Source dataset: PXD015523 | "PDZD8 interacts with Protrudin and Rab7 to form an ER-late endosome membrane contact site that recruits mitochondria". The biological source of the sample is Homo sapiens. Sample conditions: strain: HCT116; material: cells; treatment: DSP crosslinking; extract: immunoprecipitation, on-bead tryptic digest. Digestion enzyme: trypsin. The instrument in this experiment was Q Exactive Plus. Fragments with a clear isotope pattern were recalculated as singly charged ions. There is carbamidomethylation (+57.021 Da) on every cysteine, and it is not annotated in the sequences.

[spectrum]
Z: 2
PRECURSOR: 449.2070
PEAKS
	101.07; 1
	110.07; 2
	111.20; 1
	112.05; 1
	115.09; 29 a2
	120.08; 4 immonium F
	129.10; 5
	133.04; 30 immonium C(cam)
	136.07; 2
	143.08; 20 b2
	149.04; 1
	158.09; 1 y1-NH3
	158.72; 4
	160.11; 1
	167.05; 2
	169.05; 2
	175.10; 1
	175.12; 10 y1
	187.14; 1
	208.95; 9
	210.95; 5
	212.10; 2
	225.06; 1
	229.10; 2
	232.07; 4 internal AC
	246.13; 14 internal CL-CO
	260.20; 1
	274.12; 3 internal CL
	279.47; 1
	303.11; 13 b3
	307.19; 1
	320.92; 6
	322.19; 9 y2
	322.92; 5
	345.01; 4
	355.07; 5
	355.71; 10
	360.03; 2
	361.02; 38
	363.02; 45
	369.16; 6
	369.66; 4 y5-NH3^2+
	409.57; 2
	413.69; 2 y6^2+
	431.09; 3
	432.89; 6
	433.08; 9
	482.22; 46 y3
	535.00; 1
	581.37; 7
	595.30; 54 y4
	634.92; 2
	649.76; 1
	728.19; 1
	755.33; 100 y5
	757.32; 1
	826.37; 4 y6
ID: AACLCFR
Certainty: 99%
Other possibilities: none in contention
Elemental formula: C37H60N12O10S2; Monoisotopic mass: 896.3997 Da; Bond coverage: 6 of 6; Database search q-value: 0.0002; Precursor neutral mass: 896.399 Da; Residues whose order the peaks leave open: none